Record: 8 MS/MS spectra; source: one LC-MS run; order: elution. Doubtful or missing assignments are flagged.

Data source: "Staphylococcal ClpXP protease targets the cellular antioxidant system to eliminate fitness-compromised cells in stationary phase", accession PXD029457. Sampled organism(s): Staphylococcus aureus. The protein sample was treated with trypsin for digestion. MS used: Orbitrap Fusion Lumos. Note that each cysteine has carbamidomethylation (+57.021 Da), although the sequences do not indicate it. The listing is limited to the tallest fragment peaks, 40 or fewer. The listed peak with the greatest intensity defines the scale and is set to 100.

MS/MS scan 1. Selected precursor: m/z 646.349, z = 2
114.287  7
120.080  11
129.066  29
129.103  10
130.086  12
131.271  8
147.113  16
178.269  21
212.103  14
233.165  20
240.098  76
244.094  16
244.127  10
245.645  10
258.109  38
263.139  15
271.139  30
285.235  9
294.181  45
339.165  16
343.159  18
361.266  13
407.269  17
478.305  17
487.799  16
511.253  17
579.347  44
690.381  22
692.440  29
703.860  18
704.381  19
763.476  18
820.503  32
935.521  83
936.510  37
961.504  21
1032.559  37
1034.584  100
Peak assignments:
  147.113 y1 +K
  294.181 y2 +F
  407.269 y3 +I
  478.305 y4 +A
  579.347 y5 +T
  692.440 y6 +I
  820.503 y7 +Q
  935.521 y8 +D
  1034.584 y9 +V
  258.109 b2 +EQ
  129.103 y1-H2O
  130.086 y1-NH3
  240.098 b2-H2O
  339.165 b3-H2O
  244.094 int. DQ
  343.159 int. QVD
  120.080 immonium F
Peptide call: EQVDQITAIFK (prob. 99%)

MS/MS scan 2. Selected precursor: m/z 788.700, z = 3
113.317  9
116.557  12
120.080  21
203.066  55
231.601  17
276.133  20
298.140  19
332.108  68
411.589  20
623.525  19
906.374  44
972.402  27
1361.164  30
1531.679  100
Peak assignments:
  906.374 y7
  1531.679 y13
  203.066 b2 +SD
  332.108 b3 +E
  276.133 int. FAG
  298.140 int. PAE
  120.080 immonium F
Peptide call: SDELFAGLPAEQTVWM(ox)SHSDK (prob. 60%)

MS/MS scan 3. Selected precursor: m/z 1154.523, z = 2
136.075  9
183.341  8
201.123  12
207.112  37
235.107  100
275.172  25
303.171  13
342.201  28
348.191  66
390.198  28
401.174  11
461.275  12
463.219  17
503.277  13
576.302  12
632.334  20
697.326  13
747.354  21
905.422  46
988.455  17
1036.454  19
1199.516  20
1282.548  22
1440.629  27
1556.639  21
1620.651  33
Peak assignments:
  275.172 y3 +GAK
  390.198 y4 +D
  503.277 y5 +I
  632.334 y6 +E
  747.354 y7 +D
  905.422 y9 +GT
  1036.454 y10 +M
  1199.516 y11 +Y
  235.107 b2 +AY
  348.191 b3 +L
  461.275 b4 +I
  576.302 b5 +D
  201.123 y2-NH3
  1440.629 y14-CH4SO
  207.112 a2
  342.201 int. LID
  136.075 immonium Y
Peptide call: AYLIDLDGTM(ox)YMGTDEIDGAK (prob. 99%)

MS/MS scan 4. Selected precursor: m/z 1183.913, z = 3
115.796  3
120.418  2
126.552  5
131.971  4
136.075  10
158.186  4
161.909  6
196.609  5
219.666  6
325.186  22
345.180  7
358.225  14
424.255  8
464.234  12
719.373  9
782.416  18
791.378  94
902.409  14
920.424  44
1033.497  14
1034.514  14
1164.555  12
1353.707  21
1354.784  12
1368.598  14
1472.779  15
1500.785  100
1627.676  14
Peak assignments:
  464.234 y4
  791.378 y7 +PTE
  920.424 y8 +E
  1033.497 y9 +I
  1164.555 y10 +M
  1368.598 y12 +GM(ox)
  782.416 b7
  1353.707 b12
  1500.785 b13 +F
  345.180 y3-H2O
  902.409 y8-H2O
  325.186 int. PLN
  424.255 int. PLNV
  719.373 int. PPTIYF
  136.075 immonium Y
Peptide call: LLDFGVHPPTIYFPLNVEEGM(ox)MIEPTETESK (prob. 80%) / LLDFGVHPPTIYFPLNVEEGMM(ox)IEPTETESK (prob. 5%)

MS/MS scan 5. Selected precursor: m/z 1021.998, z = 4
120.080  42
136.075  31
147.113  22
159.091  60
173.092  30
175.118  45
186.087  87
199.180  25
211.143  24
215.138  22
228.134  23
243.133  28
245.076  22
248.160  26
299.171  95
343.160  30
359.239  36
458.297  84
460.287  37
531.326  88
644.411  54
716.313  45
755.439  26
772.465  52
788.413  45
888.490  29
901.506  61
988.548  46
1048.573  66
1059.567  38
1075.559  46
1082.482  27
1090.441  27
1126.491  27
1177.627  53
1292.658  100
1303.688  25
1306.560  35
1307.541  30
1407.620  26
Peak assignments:
  175.118 y1 +R
  359.239 y3 +AL
  460.287 y4 +T
  531.326 y5 +A
  644.411 y6 +L
  772.465 y7 +Q
  901.506 y8 +E
  1048.573 y9 +F
  1177.627 y10 +E
  1292.658 y11 +D
  186.087 b2 +GQ
  299.171 b3 +L
  755.439 y7-NH3
  173.092 int. AT
  228.134 int. IN
  245.076 int. DE
  343.160 int. IND
  120.080 immonium F
  159.091 immonium W
Peptide call: GQLIINDIAQDFGGGGHPNASGVSVDSWDEFEQLATALR (prob. 90%)

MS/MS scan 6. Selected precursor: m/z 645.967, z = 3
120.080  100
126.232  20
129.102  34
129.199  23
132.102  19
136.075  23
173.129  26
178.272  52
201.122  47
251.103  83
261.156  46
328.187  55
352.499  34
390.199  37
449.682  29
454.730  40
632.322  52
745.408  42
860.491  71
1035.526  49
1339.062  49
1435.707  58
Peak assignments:
  261.156 y2 +NK
  390.199 y3 +E
  632.322 y5 +EI
  745.408 y6 +L
  129.102 y1-H2O
  251.103 a2
  120.080 immonium F
  136.075 immonium Y
Peptide call: DYFSEFISDSLEIENK (prob. 90%)

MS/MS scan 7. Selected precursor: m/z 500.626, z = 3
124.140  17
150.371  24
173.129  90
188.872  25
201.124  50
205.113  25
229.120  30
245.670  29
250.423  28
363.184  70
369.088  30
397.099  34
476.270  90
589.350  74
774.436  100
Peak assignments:
  363.184 y3 +GMR
  476.270 y4 +I
  589.350 y5 +L
  774.436 y7 +GQ
  201.124 b2 +SI
  173.129 a2
  229.120 int. ID
Peptide call: SIIIDAIGQLIGMR (prob. 90%)

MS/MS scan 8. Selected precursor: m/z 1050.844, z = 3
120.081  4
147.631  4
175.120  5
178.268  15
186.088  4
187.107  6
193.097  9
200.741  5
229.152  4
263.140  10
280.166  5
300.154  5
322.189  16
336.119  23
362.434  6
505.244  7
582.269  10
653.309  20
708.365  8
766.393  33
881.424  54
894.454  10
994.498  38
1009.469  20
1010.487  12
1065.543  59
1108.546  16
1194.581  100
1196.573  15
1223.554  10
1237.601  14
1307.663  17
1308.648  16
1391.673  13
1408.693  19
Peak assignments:
  175.120 y1 +R
  322.189 y2 +F
  582.269 y4 +ME
  653.309 y5 +A
  766.393 y6 +I
  881.424 y7 +D
  994.498 y8 +I
  1065.543 y9 +A
  1194.581 y10 +E
  1307.663 y11 +I
  1408.693 y12 +T
  336.119 b3 +GYD
  1391.673 y12-NH3
  1196.573 b11-NH3
  193.097 a2
  186.088 int. NA
  300.154 int. VEA
  120.081 immonium F
Peptide call: GYDVPIFHVNADDVEATIEAIDIAMEFR (prob. 90%)